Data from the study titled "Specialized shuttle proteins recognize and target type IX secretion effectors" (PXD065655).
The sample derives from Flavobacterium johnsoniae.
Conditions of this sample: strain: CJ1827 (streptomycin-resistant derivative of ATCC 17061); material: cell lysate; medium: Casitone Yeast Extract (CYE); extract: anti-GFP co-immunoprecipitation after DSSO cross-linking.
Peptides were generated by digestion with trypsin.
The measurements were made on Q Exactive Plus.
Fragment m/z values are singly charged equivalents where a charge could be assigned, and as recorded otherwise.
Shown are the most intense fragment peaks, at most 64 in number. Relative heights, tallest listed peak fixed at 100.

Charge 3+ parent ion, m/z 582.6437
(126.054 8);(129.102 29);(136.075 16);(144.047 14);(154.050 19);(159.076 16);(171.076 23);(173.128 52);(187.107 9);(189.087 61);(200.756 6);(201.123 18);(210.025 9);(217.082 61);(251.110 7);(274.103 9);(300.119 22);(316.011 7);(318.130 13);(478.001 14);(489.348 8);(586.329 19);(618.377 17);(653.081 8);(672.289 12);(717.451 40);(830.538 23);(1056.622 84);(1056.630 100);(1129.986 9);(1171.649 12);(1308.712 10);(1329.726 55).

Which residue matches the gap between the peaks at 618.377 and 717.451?
The interval measures 99.074 and matches valine (V), residue mass 99.068.

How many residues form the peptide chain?
16 residues long.

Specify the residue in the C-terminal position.
Lysine, symbol K.

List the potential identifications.
1. SETVSADPEIVELTKK: 99%

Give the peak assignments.
618.38: y5
717.45: y6
830.54: y7
1056.63: y9
1171.65: y10
586.33: y10++
1329.73: y12
217.08: b2
318.13: b3
129.10: y1-H2O
300.12: b3-H2O
672.29: b7-H2O
189.09: a2
159.08: internal-SA
173.13: internal-TV-CO
187.11: internal-VS
201.12: internal-TV
274.10: internal-SAD

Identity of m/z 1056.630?
Peak m/z 1056.630 -> y9: the last 9 residues (PEIVELTKK), charge 1+.